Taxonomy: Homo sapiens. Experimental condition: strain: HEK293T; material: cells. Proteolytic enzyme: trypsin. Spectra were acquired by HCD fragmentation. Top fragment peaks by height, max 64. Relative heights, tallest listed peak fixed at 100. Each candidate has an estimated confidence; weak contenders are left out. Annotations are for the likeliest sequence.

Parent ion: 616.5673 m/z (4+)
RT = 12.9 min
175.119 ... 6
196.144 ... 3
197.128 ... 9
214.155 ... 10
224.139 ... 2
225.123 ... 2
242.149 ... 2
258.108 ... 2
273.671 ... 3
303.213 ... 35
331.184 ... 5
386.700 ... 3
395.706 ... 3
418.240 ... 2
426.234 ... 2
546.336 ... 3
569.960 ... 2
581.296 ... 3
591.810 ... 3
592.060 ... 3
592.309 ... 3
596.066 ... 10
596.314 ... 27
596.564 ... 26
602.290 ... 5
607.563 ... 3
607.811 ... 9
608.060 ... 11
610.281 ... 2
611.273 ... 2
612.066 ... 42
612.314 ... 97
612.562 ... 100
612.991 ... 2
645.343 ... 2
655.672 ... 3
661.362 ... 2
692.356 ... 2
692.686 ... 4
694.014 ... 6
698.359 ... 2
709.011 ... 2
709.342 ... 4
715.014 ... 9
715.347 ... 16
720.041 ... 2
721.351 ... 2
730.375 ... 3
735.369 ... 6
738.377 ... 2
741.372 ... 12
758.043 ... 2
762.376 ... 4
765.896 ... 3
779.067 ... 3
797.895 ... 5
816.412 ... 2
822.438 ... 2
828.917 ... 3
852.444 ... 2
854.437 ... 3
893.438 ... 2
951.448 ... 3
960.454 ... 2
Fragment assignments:
| m/z | ion |
|---|---|
| 175.119 | y1 +R |
| 303.213 | y2 +K |
| 418.240 | y3 +D |
| 546.336 | y4 +K |
| 273.671 | y4 2+ |
| 661.362 | y5 +D |
| 331.184 | y5 2+ |
| 395.706 | y6 2+ +E |
| 581.296 | y9 2+ +KQD |
| 645.343 | y10 2+ +K |
| 762.376 | y12 2+ +SM[+15.9949] |
| 797.895 | y13 2+ +A |
| 854.437 | y14 2+ +L |
| 569.960 | y14 3+ |
| 655.672 | y16 3+ +EK |
| 698.359 | y17 3+ +Q |
| 741.372 | y18 3+ +E |
| 779.067 | y19 3+ +I |
| 242.149 | b2 +QI |
| 386.700 | y6-H2O 2+ |
| 730.375 | y12-CH4SO 2+ |
| 765.896 | y13-CH4SO 2+ |
| 822.438 | y14-CH4SO 2+ |
| 224.139 | b2-H2O |
| 225.123 | b2-NH3 |
| 610.281 | b5-H2O |
| 738.377 | b6-H2O |
| 852.444 | b7-NH3 |
| 426.234 | b7-H2O 2+ |
| 828.917 | b14-NH3 2+ |
| 893.438 | b15-NH3 2+ |
| 214.155 | a2 |
| 612.066 | prec-H2O 4+ |
| 612.314 | prec-NH3 4+ |
| 258.108 | internal EQ |
| 612.562 | prec-NH3 4+ 13C |
Putative peptide: QIEQEKLASM[+15.9949]KKQDEDKDKR
Reliability: 99%
Modified residues: oxidation on M10
Monoisotopic mass: 2462.2435 Da
Intensity explained: 68%
Source protein: Serine/arginine repetitive matrix protein 1 (SRRM1, Q8IYB3)
Organism: Homo sapiens
Observed mass: 2462.240 Da